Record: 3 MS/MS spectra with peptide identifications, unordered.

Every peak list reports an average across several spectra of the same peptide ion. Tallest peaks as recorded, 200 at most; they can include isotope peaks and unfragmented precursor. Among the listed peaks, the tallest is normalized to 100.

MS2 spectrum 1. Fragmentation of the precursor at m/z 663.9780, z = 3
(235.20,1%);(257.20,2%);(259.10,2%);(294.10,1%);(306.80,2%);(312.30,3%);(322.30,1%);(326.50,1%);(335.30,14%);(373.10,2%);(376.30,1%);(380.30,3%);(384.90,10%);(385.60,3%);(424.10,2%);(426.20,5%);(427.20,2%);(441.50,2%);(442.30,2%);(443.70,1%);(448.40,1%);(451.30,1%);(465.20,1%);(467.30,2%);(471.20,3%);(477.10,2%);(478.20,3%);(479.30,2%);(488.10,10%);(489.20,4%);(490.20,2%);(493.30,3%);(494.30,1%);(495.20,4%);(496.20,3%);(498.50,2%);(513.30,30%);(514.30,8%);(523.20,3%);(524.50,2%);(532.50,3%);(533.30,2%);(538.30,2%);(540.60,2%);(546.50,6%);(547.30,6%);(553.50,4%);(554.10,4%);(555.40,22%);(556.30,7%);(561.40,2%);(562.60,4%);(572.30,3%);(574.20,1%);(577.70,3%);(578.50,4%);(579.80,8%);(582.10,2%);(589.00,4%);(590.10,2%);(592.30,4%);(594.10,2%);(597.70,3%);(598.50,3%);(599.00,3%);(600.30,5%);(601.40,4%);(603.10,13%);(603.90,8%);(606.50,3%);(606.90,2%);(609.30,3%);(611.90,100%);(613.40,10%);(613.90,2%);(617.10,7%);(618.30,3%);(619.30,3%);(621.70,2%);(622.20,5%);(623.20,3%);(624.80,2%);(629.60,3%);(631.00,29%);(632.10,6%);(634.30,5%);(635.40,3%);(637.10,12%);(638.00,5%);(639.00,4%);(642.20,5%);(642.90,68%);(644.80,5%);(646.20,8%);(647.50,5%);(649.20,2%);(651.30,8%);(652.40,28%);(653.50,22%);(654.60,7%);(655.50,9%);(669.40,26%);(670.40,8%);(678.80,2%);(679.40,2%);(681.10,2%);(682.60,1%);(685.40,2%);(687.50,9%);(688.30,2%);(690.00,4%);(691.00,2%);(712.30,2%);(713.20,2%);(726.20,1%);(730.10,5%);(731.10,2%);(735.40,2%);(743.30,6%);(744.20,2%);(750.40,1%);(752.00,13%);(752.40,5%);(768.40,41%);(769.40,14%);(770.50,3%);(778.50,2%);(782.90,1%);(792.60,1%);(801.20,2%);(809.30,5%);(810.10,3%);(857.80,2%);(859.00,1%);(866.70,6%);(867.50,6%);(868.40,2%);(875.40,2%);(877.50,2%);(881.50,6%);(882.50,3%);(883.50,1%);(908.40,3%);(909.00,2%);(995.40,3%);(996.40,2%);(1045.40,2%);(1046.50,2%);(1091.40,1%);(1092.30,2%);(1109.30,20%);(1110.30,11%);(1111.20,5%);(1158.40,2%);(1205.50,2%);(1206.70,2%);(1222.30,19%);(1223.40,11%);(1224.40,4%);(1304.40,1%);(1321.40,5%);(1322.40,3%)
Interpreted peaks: 335.30 is y(6)^2+, 373.10 is b(3), 384.90 is y(7)^2+, 426.20 is y(3), 488.10 is b(4), 489.20 is b(4) isotope, 513.30 is y(4), 514.30 is y(4) isotope, 555.40 is b(9)^2+, 603.10 is b(10)-H2O^2+ or b(10)-NH3^2+, 611.90 is b(10)^2+, 617.10 is b(5), 631.00 is y(11)^2+, 652.40 is b(11)-H2O^2+ or y(6)-NH3, 669.40 is y(6), 670.40 is y(6) isotope, 687.50 is y(12)^2+, 752.00 is y(13)^2+, 768.40 is y(7), 769.40 is y(7) isotope, 881.50 is y(8), 882.50 is y(8) isotope, 1109.30 is b(9), 1110.30 is b(9) isotope, 1222.30 is b(10), 1223.40 is b(10) isotope
What it could be:
* Q[Gln->pyro-Glu]M[Oxidation]NDEIHQNLVGVSNHR 0.99
Formula: C81H128N28O29S

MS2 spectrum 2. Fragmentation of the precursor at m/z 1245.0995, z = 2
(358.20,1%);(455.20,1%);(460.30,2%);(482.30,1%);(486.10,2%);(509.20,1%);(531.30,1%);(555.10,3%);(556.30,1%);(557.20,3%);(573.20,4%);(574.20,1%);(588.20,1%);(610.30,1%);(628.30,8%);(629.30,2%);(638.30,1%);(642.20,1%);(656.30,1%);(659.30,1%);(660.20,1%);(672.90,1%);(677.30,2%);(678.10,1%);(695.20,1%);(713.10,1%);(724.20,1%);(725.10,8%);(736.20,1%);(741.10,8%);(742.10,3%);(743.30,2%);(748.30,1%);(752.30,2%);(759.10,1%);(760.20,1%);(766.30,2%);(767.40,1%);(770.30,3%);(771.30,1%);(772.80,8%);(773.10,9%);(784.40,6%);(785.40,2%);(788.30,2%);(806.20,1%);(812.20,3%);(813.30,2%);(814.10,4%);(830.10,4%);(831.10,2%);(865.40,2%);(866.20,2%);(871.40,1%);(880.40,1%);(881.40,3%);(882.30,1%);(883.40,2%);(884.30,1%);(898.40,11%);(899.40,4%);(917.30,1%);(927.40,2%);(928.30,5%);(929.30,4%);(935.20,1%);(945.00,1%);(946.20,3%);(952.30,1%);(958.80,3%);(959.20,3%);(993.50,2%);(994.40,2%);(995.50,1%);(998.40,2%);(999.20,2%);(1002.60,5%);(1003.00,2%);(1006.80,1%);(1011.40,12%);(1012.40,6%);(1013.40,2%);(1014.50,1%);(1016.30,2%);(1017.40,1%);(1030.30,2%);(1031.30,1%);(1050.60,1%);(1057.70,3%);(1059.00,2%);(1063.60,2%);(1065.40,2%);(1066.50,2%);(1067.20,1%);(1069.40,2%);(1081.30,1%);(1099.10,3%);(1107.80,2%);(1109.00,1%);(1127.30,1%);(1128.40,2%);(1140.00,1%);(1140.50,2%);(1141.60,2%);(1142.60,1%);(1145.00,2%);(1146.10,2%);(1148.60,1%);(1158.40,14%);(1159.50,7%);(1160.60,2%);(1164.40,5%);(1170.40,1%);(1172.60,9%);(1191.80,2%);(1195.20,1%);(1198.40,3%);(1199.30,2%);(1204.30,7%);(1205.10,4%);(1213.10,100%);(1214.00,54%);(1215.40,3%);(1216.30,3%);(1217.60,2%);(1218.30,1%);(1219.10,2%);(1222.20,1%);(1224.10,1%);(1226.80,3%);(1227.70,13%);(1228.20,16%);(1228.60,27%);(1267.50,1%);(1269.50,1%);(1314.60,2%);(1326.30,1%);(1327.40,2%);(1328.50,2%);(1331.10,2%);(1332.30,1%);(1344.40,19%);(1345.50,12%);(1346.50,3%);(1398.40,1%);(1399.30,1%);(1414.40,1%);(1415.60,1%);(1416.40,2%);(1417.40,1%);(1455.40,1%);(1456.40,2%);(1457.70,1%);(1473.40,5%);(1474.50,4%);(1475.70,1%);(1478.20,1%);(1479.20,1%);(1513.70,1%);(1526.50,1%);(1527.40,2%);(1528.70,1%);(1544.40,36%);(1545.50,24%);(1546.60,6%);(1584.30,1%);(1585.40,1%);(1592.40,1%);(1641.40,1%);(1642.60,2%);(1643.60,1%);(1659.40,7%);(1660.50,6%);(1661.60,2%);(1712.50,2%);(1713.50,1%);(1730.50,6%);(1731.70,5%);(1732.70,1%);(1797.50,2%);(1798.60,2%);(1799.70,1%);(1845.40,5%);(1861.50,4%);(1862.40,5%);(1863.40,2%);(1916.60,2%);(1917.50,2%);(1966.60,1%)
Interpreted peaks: 555.10 is b(5)-H2O, 741.10 is b(6)-H2O, 773.10 is y(13)^2+, 812.20 is b(7)-H2O, 813.30 is b(7)-H2O isotope, 830.10 is b(7), 831.10 is b(7) isotope, 898.40 is y(8), 899.40 is y(8) isotope, 958.80 is y(16)^2+, 1011.40 is y(9), 1012.40 is y(9) isotope, 1016.30 is b(9), 1017.40 is b(9) isotope, 1066.50 is y(18)^2+, 1158.40 is y(10), 1159.50 is y(10) isotope, 1327.40 is y(11)-NH3, 1328.50 is y(11)-NH3 isotope, 1344.40 is y(11), 1345.50 is y(11) isotope, 1473.40 is y(12), 1474.50 is y(12) isotope, 1544.40 is y(13), 1545.50 is y(13) isotope, 1642.60 is y(14)-NH3, 1643.60 is y(14)-NH3 isotope, 1730.50 is y(15), 1731.70 is y(15) isotope, 1861.50 is b(15), 1862.40 is b(15) isotope
What it could be:
* Q[Gln->pyro-Glu]VM[Oxidation]QSWADAEWFLNRPALAEK 0.99
Formula: C113H165N29O33S

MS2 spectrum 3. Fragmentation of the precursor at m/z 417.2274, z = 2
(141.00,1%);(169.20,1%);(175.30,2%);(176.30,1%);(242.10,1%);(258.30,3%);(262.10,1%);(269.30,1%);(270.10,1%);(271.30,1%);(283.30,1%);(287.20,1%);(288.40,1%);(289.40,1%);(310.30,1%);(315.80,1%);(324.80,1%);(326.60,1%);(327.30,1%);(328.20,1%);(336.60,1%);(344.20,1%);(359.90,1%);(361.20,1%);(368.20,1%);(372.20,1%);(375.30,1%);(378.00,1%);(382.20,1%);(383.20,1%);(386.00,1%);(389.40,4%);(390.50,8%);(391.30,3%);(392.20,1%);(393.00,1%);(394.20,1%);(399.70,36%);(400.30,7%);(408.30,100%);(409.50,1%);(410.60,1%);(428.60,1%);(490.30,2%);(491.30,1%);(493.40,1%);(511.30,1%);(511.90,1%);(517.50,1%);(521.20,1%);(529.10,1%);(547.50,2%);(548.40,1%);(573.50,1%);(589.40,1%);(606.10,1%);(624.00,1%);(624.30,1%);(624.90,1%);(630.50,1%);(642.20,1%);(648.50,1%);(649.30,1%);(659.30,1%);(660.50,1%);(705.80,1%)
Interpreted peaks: 175.30 is y(1), 389.40 is y(3), 408.30 is prec-H2O^2+
What it could be:
* QGTGTTIR 0.99
Formula: C33H60N12O13

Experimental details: The sample was sourced from Escherichia coli. These are CID spectra. Low-resolution MS/MS; allow 0.5 m/z on fragment masses.